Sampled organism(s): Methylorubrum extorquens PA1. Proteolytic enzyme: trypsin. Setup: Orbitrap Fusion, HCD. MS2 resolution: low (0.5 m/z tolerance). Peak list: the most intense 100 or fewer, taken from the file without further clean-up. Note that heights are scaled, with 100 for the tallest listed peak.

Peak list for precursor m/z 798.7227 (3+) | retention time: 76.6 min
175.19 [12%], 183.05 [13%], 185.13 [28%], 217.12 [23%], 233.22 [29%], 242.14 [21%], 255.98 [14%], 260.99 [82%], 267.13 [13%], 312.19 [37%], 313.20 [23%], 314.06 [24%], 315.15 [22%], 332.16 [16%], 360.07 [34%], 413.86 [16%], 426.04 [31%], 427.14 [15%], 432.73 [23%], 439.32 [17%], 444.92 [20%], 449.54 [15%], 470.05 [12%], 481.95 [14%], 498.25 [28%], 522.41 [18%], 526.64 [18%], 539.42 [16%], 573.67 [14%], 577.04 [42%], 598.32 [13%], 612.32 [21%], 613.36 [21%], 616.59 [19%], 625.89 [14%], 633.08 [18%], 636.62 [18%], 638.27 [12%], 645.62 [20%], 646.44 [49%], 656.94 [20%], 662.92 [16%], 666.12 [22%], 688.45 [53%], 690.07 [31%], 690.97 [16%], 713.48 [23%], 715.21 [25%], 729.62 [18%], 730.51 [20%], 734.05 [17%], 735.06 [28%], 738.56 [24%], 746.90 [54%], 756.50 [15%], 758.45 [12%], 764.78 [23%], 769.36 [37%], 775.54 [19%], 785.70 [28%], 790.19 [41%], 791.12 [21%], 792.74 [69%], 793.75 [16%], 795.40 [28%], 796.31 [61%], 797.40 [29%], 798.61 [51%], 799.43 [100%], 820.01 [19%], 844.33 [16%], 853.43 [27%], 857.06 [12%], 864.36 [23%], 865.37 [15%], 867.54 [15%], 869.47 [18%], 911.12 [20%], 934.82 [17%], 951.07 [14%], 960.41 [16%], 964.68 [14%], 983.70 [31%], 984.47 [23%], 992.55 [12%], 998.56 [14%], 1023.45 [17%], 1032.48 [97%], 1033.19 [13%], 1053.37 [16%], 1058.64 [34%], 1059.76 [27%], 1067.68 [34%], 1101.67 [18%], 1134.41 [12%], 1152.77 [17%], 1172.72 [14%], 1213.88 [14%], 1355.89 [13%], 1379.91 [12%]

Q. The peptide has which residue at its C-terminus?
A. R = arginine.

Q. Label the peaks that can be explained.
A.
- y1, 175.19
- y2, 312.19
- y4, 498.25
- y7, 864.36
- y12^2, 646.44
- y13^2, 690.07
- y15^2, 796.31
- y18^2, 983.70
- y19^2, 1032.48
- y19^3, 688.45
- y20^2, 1067.68
- b2, 260.99
- b3, 332.16
- b3-H2O, 314.06
- b9-H2O, 998.56
- precursor-H2O^3, 792.74
- y7 iso1, 865.37

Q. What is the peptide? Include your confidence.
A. MEAPFDLVLSGGTLVNHDGEHR
Match probability: 99%

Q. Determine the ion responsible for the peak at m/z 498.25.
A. The identity of the m/z 498.25 peak is y4: the last 4 residues (GEHR), charge 1+.

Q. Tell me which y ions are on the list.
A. y1, y2, y4, y7, y12, y13, y15, y18, y19 and y20.

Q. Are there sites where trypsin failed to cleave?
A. Missed cleavages: none.

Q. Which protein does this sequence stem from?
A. Dihydroorotase (BK022_21400, A0A1S1NWN6), residues 1 to 22 (shared; other genes: 1).